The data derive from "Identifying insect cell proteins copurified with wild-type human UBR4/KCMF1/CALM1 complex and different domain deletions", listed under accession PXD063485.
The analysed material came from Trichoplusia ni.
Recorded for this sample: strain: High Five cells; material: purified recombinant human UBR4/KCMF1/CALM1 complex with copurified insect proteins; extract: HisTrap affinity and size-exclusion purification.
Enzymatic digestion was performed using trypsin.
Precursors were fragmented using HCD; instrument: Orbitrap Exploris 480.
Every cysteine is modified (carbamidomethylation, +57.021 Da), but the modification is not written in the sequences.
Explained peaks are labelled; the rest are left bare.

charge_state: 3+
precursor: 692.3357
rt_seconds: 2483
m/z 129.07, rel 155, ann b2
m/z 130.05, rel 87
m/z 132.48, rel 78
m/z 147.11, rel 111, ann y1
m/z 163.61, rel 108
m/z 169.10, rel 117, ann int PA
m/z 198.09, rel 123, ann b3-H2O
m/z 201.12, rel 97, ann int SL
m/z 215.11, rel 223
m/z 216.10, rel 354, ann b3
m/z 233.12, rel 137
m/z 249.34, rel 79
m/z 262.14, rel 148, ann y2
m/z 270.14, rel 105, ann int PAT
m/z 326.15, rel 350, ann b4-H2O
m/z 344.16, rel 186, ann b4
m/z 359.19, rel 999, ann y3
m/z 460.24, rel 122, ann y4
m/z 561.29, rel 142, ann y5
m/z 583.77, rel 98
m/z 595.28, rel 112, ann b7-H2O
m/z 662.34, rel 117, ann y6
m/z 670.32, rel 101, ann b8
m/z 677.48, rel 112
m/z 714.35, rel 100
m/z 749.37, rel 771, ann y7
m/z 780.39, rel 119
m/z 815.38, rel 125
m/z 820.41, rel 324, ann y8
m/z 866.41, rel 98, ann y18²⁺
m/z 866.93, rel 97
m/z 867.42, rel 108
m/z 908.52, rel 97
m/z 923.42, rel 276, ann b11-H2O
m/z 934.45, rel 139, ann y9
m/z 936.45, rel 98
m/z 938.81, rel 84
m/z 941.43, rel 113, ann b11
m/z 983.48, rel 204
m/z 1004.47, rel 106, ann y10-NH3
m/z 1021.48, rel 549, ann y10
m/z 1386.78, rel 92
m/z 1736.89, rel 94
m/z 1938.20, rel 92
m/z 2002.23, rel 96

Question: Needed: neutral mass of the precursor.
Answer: 2073.985 Da = 3 × (m/z − 1.00728).

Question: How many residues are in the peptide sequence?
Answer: A total of 22 residues.

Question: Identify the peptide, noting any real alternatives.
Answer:
1. AGSQPATGPSSLSNASTTTPDK (99%)

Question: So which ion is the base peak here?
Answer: The identity of the m/z 359.19 peak is y3: the last 3 residues (PDK), charge 1+.

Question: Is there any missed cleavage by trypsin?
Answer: Zero missed sites.